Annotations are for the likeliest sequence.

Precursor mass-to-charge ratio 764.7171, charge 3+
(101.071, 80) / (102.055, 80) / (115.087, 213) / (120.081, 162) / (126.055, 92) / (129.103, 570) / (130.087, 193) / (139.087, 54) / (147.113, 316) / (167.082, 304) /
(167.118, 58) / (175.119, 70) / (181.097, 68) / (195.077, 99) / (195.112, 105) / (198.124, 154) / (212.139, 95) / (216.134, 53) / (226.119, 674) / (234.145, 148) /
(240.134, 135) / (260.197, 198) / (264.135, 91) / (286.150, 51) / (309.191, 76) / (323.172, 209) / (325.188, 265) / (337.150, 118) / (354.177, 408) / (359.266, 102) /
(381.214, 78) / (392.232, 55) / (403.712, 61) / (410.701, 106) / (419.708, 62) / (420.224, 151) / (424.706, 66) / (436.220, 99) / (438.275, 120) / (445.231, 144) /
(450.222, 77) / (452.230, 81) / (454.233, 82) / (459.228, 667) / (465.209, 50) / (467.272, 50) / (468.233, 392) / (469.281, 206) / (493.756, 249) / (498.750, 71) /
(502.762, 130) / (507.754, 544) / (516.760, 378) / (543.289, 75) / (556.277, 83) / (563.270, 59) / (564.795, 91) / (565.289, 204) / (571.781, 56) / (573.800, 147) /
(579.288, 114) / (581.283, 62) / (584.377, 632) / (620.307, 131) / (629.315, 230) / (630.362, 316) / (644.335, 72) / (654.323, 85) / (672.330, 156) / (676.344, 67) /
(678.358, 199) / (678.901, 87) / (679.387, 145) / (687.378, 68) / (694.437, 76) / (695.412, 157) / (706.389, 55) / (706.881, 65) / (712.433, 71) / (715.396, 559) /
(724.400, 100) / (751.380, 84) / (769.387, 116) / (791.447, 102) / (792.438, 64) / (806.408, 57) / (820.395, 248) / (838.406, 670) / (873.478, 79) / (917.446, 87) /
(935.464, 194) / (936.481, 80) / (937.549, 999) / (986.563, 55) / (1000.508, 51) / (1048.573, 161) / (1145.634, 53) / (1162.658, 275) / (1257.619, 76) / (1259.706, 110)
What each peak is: 147.11 y1; 260.20 y2; 359.27 y3; 584.38 y5; 712.43 y6; 937.55 y8; 469.28 y8^2+; 1162.66 y10; 1259.71 y11; 630.36 y11^2+; 543.29 b4; 672.33 b5; 769.39 b6; 129.10 y1-H2O; 130.09 y1-NH3; 695.41 y6-NH3; 1048.57 y9-NH3; 1145.63 y10-NH3; 240.13 b2-H2O; 654.32 b5-H2O; 751.38 b6-H2O; 838.41 b7-H3PO4; 419.71 b7-H3PO4^2+; 935.46 b8-H3PO4; 468.23 b8-H3PO4^2+; 516.76 b9-H3PO4^2+; 565.29 b10-H3PO4^2+; 1257.62 b11-H3PO4; 629.32 b11-H3PO4^2+; 102.06 a1; 644.34 a5; 323.17 internal PPQ; 325.19 internal PQV; 354.18 internal QPQ; 420.22 internal PPPQ; 438.28 internal PQVI; 579.29 internal PQPQQ; 676.34 internal PPQPQQ; 678.36 internal PQQPQV; 101.07 imm(Q)
Best candidate: EKEREPS(ph)PPPQPQQPQVIK
ID confidence: 99%
Not ruled out: none found
PTMs: phosphorylation on S7
Intensity explained: 53%
Cleavages seen: 11 of 18
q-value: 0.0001
Protein match: DUF8035 domain-containing protein (NCU00627, Q7SI25)
Residues: 185-203
Taxon: Neurospora crassa
Residues whose order the peaks leave open: E1-R4, S7-P8, P10-Q11, P12-Q13, P15-Q16

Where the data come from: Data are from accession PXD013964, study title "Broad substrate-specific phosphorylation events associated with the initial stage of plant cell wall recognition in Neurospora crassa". Source species: Neurospora crassa. Experimental condition: strain: FGSC 2489; genotype: wild type; medium: Vogel's salts, pre-grown on 2% sucrose; treatment: cellobiose; dose: 0.5%; time: 2 minute; extract: IMAC phosphopeptide enrichment. Protease for the digest: trypsin. Spectrometer: Q Exactive.